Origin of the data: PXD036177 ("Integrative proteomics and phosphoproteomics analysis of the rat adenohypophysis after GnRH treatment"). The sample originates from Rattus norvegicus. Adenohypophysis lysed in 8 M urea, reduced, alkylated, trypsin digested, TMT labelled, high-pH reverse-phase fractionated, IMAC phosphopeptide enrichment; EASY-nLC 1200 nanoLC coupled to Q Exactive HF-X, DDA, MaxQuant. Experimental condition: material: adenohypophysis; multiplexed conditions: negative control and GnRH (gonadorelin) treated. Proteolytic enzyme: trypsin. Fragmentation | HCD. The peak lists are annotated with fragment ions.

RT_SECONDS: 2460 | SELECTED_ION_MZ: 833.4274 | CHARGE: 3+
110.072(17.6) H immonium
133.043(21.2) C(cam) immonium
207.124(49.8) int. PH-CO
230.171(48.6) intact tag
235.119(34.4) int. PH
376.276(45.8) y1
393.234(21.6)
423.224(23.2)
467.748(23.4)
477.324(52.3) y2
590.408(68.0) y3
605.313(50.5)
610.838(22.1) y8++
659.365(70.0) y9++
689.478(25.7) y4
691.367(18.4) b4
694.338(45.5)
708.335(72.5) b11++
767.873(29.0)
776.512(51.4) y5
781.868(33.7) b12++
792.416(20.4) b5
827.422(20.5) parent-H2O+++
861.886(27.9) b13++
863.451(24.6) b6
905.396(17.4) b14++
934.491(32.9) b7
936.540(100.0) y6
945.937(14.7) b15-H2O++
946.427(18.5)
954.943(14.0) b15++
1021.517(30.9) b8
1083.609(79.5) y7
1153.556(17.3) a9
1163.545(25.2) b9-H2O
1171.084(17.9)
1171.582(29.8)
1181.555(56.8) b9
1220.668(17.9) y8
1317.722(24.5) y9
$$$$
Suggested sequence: (tmt)-TC(cam)SLTAASC(cam)PHFC(cam)SVLTK(tmt) (prob. 99%)
PTMs: a TMT 6/10/11-plex tag on the N-terminus, carbamidomethylation on C2, carbamidomethylation on C9, carbamidomethylation on C13 and a TMT 6/10/11-plex tag on K18
Monoisotopic mass: 2497.2533 Da
Precursor mass error: +2.8 ppm
Share of listed intensity explained: 82%
Protein match: Ribonuclease inhibitor (Rnh1, P29315)
Position in protein: 317-334